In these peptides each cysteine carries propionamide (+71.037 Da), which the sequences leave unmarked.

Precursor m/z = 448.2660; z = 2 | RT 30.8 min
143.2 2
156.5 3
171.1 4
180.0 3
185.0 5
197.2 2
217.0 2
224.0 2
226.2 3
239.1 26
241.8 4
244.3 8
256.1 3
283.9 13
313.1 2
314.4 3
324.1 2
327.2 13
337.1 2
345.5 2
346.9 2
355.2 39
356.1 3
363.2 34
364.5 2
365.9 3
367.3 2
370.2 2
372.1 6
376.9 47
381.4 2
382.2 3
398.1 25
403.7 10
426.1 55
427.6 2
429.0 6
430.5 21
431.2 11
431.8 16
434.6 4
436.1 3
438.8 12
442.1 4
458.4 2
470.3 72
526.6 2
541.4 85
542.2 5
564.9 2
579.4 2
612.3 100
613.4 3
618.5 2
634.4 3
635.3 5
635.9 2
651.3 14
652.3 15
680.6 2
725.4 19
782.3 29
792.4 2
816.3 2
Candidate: LGLAAPEPK (high, 99%)
Calculated monoisotopic mass: 894.5175 Da | Precursor mass error: -0.0 ppm | Share of listed intensity explained: 63% | Bond coverage: 6 of 8 | Source protein: FAD-binding protein (CPZ25_014275, A0A4P9CA20) | Location: 314-322 | Measured neutral mass: 894.517 Da
Peak assignments:
| m/z | ion |
|---|---|
| 171.1 | b2+ |
| 244.3 | y2+ |
| 256.1 | a3+ |
| 283.9 | b3+ |
| 327.2 | a4+ |
| 355.2 | b4+ |
| 363.2 | y7++ |
| 426.1 | b5+ |
| 470.3 | y4+ |
| 541.4 | y5+ |
| 542.2 | y5+ isotope |
| 612.3 | y6+ |
| 613.4 | y6+ isotope |
| 634.4 | b7-H2O+ |
| 652.3 | b7+ |
| 725.4 | y7+ |
| 782.3 | y8+ |

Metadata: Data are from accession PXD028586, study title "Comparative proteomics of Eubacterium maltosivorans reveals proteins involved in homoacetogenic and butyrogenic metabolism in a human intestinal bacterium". The sample was obtained from Eubacterium maltosivorans. Conditions of this sample: material: cells; time: late exponential phase. Enzymatic digestion was performed using trypsin. Acquisition: CID on LTQ Orbitrap. The fragment scans are low resolution (about ±0.5 m/z).